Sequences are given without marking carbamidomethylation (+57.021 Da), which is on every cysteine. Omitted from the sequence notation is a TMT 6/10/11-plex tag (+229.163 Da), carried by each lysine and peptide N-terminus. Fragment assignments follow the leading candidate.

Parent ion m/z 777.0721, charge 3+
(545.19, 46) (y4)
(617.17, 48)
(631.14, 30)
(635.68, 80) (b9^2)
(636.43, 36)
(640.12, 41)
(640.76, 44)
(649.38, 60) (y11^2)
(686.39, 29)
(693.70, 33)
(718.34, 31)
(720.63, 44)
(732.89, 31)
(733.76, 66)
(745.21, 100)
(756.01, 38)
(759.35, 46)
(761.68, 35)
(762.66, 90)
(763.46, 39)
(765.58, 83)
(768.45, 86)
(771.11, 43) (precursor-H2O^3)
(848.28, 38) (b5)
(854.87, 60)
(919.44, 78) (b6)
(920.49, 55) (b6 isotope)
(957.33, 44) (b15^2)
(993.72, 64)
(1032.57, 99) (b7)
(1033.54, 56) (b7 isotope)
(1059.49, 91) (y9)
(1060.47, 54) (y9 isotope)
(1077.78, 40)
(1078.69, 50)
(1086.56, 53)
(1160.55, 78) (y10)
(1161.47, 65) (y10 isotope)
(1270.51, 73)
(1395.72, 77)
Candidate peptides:
  MNELMALHTGQSLEQIER: high, 90%
Elemental formula: C95[13C]4H166N27[15N]O32S2
Theoretical neutral mass: 2328.1769 Da
Bond coverage: 7 of 17
Source protein: ATP-dependent Clp protease proteolytic subunit (clpP, P0A6G9)
Species: Escherichia coli
Measured neutral mass: 2328.194 Da

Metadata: Organism of origin: Escherichia coli. Protease for the digest: trypsin. Mass spectrometer Orbitrap Fusion, fragmentation CID. Fragments were measured at unit resolution, so match them within 0.5 m/z.